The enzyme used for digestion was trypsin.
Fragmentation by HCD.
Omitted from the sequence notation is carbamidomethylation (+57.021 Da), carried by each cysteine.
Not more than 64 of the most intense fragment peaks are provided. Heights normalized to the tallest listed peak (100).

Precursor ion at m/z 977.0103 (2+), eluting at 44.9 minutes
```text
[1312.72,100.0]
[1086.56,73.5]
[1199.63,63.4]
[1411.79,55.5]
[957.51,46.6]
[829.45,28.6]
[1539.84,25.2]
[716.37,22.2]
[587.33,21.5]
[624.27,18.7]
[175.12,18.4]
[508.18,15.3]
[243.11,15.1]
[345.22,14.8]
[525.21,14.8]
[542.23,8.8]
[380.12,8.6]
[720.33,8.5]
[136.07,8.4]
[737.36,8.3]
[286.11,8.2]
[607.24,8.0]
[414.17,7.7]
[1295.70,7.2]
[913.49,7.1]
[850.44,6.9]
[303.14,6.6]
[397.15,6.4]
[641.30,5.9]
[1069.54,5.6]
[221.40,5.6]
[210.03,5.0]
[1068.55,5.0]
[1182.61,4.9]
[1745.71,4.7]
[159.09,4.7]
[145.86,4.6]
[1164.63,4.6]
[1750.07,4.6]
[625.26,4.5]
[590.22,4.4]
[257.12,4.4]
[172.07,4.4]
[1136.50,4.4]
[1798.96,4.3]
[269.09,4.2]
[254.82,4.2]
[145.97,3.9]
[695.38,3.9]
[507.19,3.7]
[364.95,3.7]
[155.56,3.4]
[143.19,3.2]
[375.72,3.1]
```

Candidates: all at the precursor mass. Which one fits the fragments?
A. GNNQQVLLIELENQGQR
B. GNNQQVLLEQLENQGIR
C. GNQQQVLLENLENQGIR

B

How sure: confident, 99%
Interpreted peaks: 172.07 = b_2 | 175.12 = y_1 | 243.11 = int NQ | 269.09 = b_3-NH3 | 286.11 = b_3 | 345.22 = y_3 | 397.15 = b_4-NH3 | 414.17 = b_4 | 525.21 = b_5-NH3 | 542.23 = b_5 | 587.33 = y_5 | 624.27 = b_6-NH3 | 641.30 = b_6 | 716.37 = y_6 | 737.36 = b_7-NH3 | 829.45 = y_7 | 850.44 = b_8-NH3 | 957.51 = y_8 | 1068.55 = y_9-H2O | 1069.54 = y_9-NH3 | 1086.56 = y_9 | 1182.61 = y_10-NH3 | 1199.63 = y_10 | 1295.70 = y_11-NH3 | 1312.72 = y_11 | 1411.79 = y_12 | 1539.84 = y_13